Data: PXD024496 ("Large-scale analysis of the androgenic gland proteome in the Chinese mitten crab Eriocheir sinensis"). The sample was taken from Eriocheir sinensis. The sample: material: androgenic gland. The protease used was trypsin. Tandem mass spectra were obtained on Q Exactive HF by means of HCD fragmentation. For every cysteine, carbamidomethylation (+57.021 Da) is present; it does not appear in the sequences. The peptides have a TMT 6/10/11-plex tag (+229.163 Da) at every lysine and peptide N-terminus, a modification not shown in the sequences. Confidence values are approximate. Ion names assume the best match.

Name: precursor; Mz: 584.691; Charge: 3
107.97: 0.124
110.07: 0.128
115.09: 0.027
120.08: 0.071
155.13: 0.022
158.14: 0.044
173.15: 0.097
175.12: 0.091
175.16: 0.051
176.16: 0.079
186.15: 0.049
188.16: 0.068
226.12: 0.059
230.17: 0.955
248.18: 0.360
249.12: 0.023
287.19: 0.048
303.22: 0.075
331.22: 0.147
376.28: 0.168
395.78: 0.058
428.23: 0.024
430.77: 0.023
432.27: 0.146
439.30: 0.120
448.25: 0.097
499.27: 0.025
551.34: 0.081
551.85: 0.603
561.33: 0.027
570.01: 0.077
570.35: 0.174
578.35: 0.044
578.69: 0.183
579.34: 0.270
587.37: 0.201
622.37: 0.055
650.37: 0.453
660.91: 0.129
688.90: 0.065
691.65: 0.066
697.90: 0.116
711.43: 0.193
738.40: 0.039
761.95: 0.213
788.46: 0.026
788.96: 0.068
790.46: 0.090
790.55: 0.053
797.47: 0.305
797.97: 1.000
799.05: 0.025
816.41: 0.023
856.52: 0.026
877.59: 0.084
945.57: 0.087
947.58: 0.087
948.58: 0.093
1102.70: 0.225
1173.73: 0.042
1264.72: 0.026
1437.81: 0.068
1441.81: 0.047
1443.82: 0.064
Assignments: 376.28 y1, 790.55 y3, 395.78 y3(2+), 877.59 y4, 439.30 y4(2+), 1102.70 y6, 551.85 y6(2+), 1173.73 y7, 587.37 y7(2+), 660.91 y8(2+), 711.43 y9(2+), 331.22 b1, 432.27 b2, 579.34 b3, 650.37 b4, 688.90 b9(2+), 561.33 b3-H2O, 303.22 a1, 551.34 a3, 622.37 a4, 578.69 p-H2O(3+), 120.08 imm. F, 230.17 whole tag
Likeliest peptide: TTFAPQSGKK
Match probability: 99%
Alternatives: nothing close
Elemental formula: C71[13C]12H137N16[15N]3O21
Calculated monoisotopic mass: 1751.0550 Da
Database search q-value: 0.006
Cleavage: one end was not made by the enzyme
Order taken from the database: P5-Q6, G8-K9